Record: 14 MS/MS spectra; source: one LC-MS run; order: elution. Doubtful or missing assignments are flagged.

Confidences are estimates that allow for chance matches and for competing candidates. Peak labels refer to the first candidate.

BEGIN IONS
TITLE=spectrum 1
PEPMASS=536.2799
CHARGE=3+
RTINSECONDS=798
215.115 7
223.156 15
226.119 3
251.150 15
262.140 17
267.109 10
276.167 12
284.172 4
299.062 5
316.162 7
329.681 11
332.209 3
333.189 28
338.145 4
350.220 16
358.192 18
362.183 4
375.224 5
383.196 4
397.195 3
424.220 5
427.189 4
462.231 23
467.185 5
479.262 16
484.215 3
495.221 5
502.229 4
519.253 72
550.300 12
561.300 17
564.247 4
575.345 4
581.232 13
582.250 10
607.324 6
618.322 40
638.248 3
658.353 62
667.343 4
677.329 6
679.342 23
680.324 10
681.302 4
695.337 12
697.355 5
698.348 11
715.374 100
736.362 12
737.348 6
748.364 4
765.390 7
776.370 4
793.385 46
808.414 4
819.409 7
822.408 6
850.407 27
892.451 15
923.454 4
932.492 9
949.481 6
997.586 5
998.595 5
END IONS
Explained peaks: y_2 +TR 276.167, y_3 +E[+57.0215] 462.231, y_4 +G 519.253, y_5 +V 618.322, y_6 +P 715.374, y_6^2 358.192, b_3 +LVH 350.220, b_4 +E 479.262, b_5 +A 550.300, b_6 +E 679.342, b_7 +N 793.385, b_7^2 397.195, b_8 +V 892.451, y_4-NH3 502.229, y_6-NH3 698.348, b_3-H2O 332.209, a_7 765.390, HE internal 267.109, HEA internal 338.145
Matches:
1. LVHEAENVPVGE[+57.0215]TR, probability 0.35

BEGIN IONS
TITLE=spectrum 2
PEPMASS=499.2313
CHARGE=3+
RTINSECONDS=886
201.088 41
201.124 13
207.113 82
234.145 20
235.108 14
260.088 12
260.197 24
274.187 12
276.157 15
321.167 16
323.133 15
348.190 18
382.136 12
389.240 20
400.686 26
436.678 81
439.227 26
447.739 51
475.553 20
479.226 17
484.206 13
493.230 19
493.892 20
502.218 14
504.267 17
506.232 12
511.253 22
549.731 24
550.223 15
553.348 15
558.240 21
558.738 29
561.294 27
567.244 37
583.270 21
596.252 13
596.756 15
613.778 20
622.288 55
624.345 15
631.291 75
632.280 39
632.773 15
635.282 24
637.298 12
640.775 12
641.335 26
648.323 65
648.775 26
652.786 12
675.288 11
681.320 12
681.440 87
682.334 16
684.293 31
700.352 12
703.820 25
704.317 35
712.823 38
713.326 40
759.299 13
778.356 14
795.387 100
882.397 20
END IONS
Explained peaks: y_2 +SK 234.145, y_3 +N 348.190, y_4 +Y 511.253, y_9^2 567.244, y_10^2 +K 631.291, y_11^2 +Y 712.823, y_11^3 475.553, b_2 +AY 235.108, b_7^2 436.678, b_11^2 675.288, y_6-H2O 759.299, y_9-H2O^2 558.240, y_10-H2O^2 622.288, y_11-H2O^2 703.820, y_11-NH3^2 704.317, a_2 207.113, p-H2O^3 493.230, y_9-H2O^2 13C 558.738, y_11^2 13C 713.326
Matches:
1. AYKQEVDLYNSK and a calcium ion in place of two protons (+37.947 Da), position not fixed by the fragments, probability 0.90

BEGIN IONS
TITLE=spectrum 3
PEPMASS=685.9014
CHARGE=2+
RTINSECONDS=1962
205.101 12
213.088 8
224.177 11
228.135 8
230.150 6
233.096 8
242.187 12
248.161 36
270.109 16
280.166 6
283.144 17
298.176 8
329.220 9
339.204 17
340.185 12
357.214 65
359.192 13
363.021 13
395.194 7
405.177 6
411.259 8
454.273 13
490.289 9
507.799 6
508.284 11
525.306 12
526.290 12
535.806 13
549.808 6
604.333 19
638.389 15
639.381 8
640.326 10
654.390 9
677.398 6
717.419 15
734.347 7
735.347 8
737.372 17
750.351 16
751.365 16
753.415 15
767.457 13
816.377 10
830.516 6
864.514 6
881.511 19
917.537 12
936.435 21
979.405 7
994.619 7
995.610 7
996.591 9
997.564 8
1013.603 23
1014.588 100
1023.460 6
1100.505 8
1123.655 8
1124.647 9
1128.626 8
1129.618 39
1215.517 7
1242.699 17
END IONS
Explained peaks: y_2 +TK 248.161, y_4 +IQ[+0.9840] 490.289, y_5 +N 604.333, y_6 +L 717.419, y_8 +SL 917.537, y_9 +P 1014.588, y_9^2 507.799, y_10 +D 1129.618, y_11 +L 1242.699, b_2 +KL 242.187, b_3 +D 357.214, b_4 +P 454.273, b_6 +SL 654.390, b_8 +LN 881.511, b_10 +IQ[+0.9840] 1123.655, y_2-H2O 230.150, y_3-H2O 359.192, y_9-H2O 996.591, y_9-NH3 997.564, b_2-H2O 224.177, b_3-H2O 339.204, b_3-NH3 340.185, a_3 329.220, p-NH3^2 677.398, DP internal 213.088, LN internal 228.135, PSL-H2O internal 280.166, PSL internal 298.176, PSLL internal 411.259, PSLLN internal 525.306, PSLLNI internal 638.389
Matches:
1. KLDPSLLNIQ[+0.9840]TK, probability 0.98
Mods: deamidation on Q10; Chemical formula: C61H107N15O20; Error: +4.8 ppm; Explained intensity: 60%

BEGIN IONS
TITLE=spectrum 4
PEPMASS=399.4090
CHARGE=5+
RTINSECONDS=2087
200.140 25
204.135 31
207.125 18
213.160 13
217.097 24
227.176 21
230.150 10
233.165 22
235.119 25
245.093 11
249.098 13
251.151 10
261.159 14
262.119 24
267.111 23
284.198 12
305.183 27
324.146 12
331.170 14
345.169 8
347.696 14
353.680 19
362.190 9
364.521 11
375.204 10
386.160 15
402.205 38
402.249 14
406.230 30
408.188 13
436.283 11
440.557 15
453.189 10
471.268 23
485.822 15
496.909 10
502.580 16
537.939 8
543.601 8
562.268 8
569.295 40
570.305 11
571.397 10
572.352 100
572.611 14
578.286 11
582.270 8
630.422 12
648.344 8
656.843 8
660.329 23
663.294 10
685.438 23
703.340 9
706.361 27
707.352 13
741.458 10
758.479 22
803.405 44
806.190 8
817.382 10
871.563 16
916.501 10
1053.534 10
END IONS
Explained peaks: none
Matches: unknown

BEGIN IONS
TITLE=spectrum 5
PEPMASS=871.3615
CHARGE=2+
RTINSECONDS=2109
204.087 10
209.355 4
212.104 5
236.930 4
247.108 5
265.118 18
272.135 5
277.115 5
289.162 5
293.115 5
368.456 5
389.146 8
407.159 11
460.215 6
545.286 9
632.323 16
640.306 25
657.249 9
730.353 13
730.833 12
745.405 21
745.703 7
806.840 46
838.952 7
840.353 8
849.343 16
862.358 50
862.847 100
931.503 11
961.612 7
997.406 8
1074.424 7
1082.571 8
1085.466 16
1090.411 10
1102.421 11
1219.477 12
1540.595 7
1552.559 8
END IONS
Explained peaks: y_2 +NR 289.162, y_5 +SYT 640.306, y_9 1085.466, y_13^2 806.840, b_2 +EY 293.115, b_3 +N 407.159, b_5 +VE[+21.9819] 657.249, b_9 1102.421, y_2-NH3 272.135, y_8-NH3 997.406, y_10-NH3 1219.477, b_3-H2O 389.146, a_2 265.118, a_9 1074.424, p-H2O^2 862.358, p-NH3^2 862.847
Matches:
1. EYNVEANMESYTNR plus a sodium ion in place of a proton (+21.982 Da), site not determined, probability 0.40

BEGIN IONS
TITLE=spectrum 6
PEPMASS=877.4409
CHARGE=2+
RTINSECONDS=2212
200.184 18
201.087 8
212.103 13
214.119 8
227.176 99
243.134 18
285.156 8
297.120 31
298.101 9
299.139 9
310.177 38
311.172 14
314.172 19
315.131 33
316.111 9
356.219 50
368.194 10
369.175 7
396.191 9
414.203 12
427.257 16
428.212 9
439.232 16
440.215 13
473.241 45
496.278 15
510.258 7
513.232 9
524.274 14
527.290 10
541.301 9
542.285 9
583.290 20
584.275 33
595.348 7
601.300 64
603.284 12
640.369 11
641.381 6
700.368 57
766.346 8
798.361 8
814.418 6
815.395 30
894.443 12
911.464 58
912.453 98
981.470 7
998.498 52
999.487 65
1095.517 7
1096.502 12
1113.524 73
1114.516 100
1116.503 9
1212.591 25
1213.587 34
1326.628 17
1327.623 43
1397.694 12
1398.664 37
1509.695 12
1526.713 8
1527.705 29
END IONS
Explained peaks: y_2 +YK 310.177, y_3 +Y 473.241, y_4 +Q 601.300, y_5 +V 700.368, y_6 +N[+0.9840] 815.395, y_7 +P 912.453, y_8 +S 999.487, y_9 +D 1114.516, y_10 +V 1213.587, y_11 +N 1327.623, y_12 +A 1398.664, y_13 +E 1527.705, b_2 +LI 227.176, b_3 +E 356.219, b_4 +A 427.257, b_5 +N 541.301, b_6 +V 640.369, y_4-H2O 583.290, y_4-NH3 584.275, y_6-NH3 798.361, y_8-H2O 981.470, y_9-H2O 1096.502, y_13-H2O 1509.695, b_5-NH3 524.274, EA internal 201.087, NV internal 214.119, IE internal 243.134, ANV internal 285.156, EAN-H2O internal 297.120, IEA internal 314.172, EAN internal 315.131, EANV internal 414.203, PN[+0.9840]VQ internal 440.215, PN[+0.9840]VQYY internal 766.346
Matches:
1. LIEANVDSPN[+0.9840]VQYYK, probability 0.60
2. LIEAN[+0.9840]VDSPNVQYYK, probability 0.35
Positional isomers that this scan does not fully resolve.

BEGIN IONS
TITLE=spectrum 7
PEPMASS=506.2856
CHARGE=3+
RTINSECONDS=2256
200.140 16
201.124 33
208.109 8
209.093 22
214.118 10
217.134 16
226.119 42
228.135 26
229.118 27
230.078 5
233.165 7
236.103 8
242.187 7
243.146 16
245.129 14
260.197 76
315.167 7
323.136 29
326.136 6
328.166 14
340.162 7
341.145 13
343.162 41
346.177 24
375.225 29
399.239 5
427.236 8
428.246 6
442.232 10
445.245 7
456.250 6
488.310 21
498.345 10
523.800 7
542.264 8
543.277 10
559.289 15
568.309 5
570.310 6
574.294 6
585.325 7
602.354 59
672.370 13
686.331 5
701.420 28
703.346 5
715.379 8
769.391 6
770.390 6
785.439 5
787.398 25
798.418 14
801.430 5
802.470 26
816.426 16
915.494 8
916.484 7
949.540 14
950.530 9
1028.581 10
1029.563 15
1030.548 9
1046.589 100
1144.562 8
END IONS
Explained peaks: y_2 +IK 260.197, y_3 +D 375.225, y_4 +I 488.310, y_5 +N 602.354, y_6 +V 701.420, y_7 +T 802.470, y_8 +F 949.540, y_9 +P 1046.589, y_9^2 523.800, b_2 +LN[+0.9840] 229.118, b_3 +N 343.162, b_5 +KP 568.309, b_6 +F 715.379, b_7 +T 816.426, b_8 +V 915.494, y_2-H2O 242.187, y_5-NH3 585.325, y_7-NH3 785.439, y_9-H2O 1028.581, y_9-NH3 1029.563, b_3-NH3 326.136, b_7-H2O 798.418, a_2 201.124, a_3 315.167, NI-CO internal 200.140, VN internal 214.118, PF-CO internal 217.134, NI internal 228.135, N[+0.9840]N internal 230.078, NK internal 243.146, PF internal 245.129, PFT-H2O internal 328.166, PFT internal 346.177, VNID internal 442.232, PFTV internal 445.245, NIDI internal 456.250, PFTVN internal 559.289, PFTVNI internal 672.370
Matches:
1. LN[+0.9840]NKPFTVNIDIK, probability 0.50
2. LNN[+0.9840]KPFTVNIDIK, probability 0.45
Positional isomers that this scan does not fully resolve.

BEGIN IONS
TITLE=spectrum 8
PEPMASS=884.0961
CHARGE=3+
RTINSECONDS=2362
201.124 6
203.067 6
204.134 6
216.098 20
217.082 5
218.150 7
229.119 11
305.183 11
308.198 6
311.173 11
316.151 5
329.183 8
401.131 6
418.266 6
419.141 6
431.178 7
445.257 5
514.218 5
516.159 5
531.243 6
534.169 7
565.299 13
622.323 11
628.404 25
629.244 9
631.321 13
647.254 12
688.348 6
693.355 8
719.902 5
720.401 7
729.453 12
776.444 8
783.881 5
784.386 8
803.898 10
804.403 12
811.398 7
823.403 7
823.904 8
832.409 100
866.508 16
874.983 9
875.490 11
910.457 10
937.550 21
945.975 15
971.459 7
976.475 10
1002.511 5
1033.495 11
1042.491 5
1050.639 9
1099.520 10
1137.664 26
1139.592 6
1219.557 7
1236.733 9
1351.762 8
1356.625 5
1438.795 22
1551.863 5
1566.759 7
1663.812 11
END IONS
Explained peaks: none
Matches: unassigned

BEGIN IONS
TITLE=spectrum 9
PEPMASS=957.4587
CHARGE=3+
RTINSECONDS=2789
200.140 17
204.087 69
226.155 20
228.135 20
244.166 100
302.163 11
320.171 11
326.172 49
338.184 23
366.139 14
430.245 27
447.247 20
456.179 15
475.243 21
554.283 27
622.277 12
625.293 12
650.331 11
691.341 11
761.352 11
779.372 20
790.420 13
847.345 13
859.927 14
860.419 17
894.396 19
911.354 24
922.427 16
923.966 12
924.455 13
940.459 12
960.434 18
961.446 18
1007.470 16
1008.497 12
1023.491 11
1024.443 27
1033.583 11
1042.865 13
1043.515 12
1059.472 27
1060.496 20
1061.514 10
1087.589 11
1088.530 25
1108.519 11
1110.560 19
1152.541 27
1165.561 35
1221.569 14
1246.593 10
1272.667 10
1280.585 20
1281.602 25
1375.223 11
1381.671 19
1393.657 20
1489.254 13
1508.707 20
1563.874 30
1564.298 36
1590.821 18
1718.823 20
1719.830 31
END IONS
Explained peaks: none
Matches: unknown

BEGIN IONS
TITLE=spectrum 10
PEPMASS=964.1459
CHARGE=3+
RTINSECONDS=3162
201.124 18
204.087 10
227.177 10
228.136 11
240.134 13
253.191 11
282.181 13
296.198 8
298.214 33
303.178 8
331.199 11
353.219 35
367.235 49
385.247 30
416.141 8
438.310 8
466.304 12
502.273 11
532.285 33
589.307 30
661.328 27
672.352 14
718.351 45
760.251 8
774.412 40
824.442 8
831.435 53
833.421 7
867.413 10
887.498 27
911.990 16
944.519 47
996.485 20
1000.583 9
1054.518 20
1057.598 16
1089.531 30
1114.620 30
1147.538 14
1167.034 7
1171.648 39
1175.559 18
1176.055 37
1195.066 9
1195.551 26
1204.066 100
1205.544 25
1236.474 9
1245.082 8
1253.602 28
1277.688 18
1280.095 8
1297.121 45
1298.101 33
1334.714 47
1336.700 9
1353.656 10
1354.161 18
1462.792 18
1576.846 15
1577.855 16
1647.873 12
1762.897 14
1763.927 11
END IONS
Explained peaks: none
Matches: unidentified

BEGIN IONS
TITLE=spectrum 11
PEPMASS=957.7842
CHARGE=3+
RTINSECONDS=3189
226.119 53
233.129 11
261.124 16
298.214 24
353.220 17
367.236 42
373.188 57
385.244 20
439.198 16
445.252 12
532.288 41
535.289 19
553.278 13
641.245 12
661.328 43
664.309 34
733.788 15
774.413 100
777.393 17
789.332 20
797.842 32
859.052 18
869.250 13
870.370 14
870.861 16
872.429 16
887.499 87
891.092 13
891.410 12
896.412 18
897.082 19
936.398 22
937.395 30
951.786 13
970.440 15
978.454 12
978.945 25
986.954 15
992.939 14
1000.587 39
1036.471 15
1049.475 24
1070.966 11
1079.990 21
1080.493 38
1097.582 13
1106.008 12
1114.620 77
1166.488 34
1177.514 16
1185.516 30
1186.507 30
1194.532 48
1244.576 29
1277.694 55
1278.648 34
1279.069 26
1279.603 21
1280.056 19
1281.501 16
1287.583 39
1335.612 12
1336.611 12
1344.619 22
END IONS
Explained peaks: y_4 445.252, y_5 +S 532.288, y_6 +E 661.328, y_7 +L 774.413, y_8 +L 887.499, y_9 +L 1000.587, y_10 +N 1114.620, y_11 +Y 1277.694, y_17^2 986.954, y_19^2 +AD 1079.990, y_22^2 +GGD 1194.532, y_24^2 +SV 1287.583, y_25^3 +L 896.412, b_3 +ALL 298.214, b_4 +S 385.244, b_13 1281.501, b_16^2 +ANK 797.842, b_18^2 +YN 936.398, b_19^2 +L 992.939, b_20^2 +L 1049.475, b_21^2 +L 1106.008, y_10-NH3 1097.582, y_17-NH3^2 978.454, y_19-H2O^2 1070.966, y_22-H2O^2 1185.516, y_24-NH3^2 1279.069, y_25-NH3^2 1335.612, b_4-H2O 367.236, b_16-NH3^2 789.332, b_17-H2O^2 870.370, b_17-NH3^2 870.861, p-H2O^3 951.786, y_19^2 13C 1080.493
Matches:
1. ALLSVGGDADNDDANKYNLLLESAQAR with a calcium ion in place of two protons (+37.947 Da); the site is not settled, probability 0.90

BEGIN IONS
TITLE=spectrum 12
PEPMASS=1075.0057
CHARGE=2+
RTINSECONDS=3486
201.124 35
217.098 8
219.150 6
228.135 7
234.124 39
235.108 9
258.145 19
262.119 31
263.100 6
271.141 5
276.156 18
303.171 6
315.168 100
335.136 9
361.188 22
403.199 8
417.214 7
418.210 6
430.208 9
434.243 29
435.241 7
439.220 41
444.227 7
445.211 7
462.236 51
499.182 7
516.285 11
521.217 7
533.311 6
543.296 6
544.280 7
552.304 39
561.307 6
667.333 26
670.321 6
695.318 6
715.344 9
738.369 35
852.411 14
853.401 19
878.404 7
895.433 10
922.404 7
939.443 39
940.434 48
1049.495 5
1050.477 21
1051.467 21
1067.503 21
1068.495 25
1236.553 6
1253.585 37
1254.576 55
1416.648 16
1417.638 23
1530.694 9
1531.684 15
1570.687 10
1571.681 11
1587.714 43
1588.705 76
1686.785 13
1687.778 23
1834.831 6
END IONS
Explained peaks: y_2 +EK 276.156, y_3 +Y 439.220, y_4 +L 552.304, y_5 +D 667.333, y_6 +A 738.369, y_7 +N 852.411, y_8 +S 939.443, y_9 +Q 1067.503, y_10 +W 1253.585, y_11 +Y 1416.648, y_12 +N 1530.694, y_13 +G 1587.714, y_14 +V 1686.785, b_2 +SI 201.124, b_3 +N 315.168, b_4 +F 462.236, b_5 +V 561.307, b_8 +GNY 895.433, y_2-H2O 258.145, y_9-H2O 1049.495, y_9-NH3 1050.477, y_10-NH3 1236.553, y_13-NH3 1570.687, b_4-H2O 444.227, b_4-NH3 445.211, b_5-H2O 543.296, b_5-NH3 544.280, b_7-NH3 715.344, b_8-NH3 878.404, a_4 434.243, a_5 533.311, IN internal 228.135, NF-CO internal 234.124, NF internal 262.119, VGN internal 271.141, GNY internal 335.136, NFV internal 361.188, NFVG internal 418.210, GNYW internal 521.217, y_13-NH3 13C 1571.681, y_13 13C 1588.705, y_14 13C 1687.778
Matches:
1. SINFVGNYWQSNADLYEK via the M+1 peak, probability 0.80
2. SINFVGN[+0.9840]YWQSNADLYEK, probability 0.05

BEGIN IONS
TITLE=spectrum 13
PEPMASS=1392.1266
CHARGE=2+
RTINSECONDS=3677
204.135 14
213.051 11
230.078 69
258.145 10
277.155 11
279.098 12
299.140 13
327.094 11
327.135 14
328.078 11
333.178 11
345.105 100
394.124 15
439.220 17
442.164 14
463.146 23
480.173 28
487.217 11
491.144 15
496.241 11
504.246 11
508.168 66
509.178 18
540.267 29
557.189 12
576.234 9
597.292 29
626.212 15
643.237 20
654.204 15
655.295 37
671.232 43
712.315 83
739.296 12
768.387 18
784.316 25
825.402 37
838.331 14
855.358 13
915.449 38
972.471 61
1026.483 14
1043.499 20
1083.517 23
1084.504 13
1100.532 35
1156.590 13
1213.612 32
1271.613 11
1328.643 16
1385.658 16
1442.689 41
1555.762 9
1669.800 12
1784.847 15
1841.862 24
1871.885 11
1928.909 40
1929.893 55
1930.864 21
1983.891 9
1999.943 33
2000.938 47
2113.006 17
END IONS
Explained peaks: none
Matches: unidentified

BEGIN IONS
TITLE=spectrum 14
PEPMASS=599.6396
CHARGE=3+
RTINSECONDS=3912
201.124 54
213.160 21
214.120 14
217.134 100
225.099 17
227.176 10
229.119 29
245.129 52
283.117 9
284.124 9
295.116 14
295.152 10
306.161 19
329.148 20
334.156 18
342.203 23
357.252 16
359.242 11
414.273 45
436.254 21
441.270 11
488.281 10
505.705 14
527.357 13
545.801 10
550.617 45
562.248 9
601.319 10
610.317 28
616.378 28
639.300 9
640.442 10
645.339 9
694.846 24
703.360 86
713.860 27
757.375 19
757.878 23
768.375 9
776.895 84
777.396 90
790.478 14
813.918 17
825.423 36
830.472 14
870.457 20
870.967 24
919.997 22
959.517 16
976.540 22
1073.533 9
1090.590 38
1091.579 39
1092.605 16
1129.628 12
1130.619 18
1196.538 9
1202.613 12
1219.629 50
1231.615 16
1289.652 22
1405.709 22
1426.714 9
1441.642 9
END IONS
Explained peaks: y_3 +PLK 357.252, y_4 +G 414.273, y_5 +I 527.357, y_6 +L 640.442, y_9 +GE[+21.9819]Q 976.540, y_10 +N 1090.590, y_10^2 545.801, y_11 +E 1219.629, y_11^2 610.317, y_12 +W 1405.709, y_12^2 703.360, y_13^2 +F 776.895, y_14^2 +P 825.423, y_14^3 550.617, b_2 +FP 245.129, y_9-NH3 959.517, y_11-NH3 1202.613, y_11-H2O^2 601.319, y_12-NH3^2 694.846, y_13-NH3^2 768.375, a_2 217.134, LI internal 227.176, FW-CO internal 306.161, FW internal 334.156, y_13^2 13C 777.396
Matches:
1. FPFWENGEQLIGPLK, carrying a sodium ion in place of a proton (+21.982 Da) at an undetermined site, probability 0.90

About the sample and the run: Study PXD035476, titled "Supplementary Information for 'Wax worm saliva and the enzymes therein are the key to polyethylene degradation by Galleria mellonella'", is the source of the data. Source species: Galleria mellonella. Recorded for this sample: material: saliva; time: larva; medium: beeswax. Protease for the digest: trypsin. Note that the instrument was Q Exactive HF.